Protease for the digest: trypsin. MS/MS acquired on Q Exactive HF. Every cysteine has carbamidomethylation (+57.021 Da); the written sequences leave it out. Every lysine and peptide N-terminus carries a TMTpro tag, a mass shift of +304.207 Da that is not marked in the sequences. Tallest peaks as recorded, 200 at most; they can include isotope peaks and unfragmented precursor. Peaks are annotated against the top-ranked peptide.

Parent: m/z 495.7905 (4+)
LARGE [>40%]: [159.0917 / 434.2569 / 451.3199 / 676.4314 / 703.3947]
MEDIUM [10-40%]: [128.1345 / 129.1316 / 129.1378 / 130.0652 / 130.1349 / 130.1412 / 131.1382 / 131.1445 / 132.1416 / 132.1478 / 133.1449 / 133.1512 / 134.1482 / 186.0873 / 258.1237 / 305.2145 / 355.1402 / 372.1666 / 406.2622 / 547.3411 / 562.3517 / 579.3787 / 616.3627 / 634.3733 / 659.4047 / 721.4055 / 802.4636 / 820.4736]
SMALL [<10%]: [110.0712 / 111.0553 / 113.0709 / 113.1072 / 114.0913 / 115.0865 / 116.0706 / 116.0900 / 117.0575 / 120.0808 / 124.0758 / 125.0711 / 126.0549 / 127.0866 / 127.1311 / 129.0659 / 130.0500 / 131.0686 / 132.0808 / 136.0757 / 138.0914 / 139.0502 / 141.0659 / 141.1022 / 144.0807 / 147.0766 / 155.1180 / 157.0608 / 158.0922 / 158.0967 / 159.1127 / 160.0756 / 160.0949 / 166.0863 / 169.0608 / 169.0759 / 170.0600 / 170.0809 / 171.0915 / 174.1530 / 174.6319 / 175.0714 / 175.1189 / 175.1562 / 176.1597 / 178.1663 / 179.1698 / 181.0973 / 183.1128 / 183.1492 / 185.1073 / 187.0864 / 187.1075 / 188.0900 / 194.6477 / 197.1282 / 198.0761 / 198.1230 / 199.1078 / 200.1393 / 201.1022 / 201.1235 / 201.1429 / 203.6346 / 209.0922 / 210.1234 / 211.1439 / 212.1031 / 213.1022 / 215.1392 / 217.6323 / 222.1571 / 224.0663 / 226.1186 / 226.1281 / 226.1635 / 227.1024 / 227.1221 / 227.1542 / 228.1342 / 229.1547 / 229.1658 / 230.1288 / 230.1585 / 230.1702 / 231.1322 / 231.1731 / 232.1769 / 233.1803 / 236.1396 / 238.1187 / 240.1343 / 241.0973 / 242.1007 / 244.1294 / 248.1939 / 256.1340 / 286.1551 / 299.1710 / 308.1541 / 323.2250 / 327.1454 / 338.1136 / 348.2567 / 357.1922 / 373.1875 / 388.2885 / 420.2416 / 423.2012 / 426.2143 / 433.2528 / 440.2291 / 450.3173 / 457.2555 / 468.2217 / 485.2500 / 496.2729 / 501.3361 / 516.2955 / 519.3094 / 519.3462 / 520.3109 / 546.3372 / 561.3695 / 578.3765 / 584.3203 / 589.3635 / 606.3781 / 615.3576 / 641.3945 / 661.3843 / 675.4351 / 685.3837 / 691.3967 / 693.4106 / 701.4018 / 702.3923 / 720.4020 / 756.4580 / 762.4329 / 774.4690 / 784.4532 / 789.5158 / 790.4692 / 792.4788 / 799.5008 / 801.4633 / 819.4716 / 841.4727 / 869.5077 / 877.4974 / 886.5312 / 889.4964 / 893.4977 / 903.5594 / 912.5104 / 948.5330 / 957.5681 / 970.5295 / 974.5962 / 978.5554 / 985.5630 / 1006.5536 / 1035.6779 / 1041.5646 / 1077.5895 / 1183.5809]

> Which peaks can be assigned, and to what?
tag reporter 127.1311
tag reporter 128.1345
tag reporter 129.1316
tag reporter 129.1378
tag reporter 130.1349
tag reporter 130.1412
tag reporter 131.1382
tag reporter 131.1445
tag reporter 132.1416
tag reporter 132.1478
tag reporter 133.1449
tag reporter 133.1512
tag reporter 134.1482
internal SS-CO 147.0766
internal SS-H2O 157.0608
internal AN-CO 158.0922
W immonium 159.0917
internal SV-CO 159.1127
W immonium isotope 160.0949
internal SS 175.0714
internal IS-H2O 183.1128
internal LP-CO 183.1492
internal AN 186.0873
internal SV 187.1075
internal PQ-CO 198.1230
internal NL-CO 200.1393
internal IS 201.1235
internal NL-CO isotope 201.1429
internal LP 211.1439
internal PQ 226.1186
y1^2 226.1635
internal NL 228.1342
internal WA-CO 230.1288
internal WA-CO isotope 231.1322
internal WA 258.1237
internal VW 286.1551
internal ANL 299.1710
whole tag 305.2145
internal VWA 357.1922
internal WAN 372.1666
internal SVW 373.1875
a1 406.2622
b1 434.2569
y1 451.3199
internal WANL 485.2500
a2 519.3462
b2 547.3411
y2-H2O 561.3695
y2-NH3 562.3517
y2 579.3787
a3 606.3781
b3-H2O 616.3627
b3 634.3733
y3-NH3 659.4047
y3 676.4314
a4 693.4106
b4-H2O 703.3947
b4 721.4055
y4 789.5158
a5 792.4788
b5-H2O 802.4636
b5 820.4736
y5-NH3 886.5312
y5 903.5594
y6-NH3 957.5681
y6 974.5962
a6 978.5554
b6 1006.5536
b7 1077.5895

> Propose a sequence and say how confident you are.
  EISSVWANLPQK	secure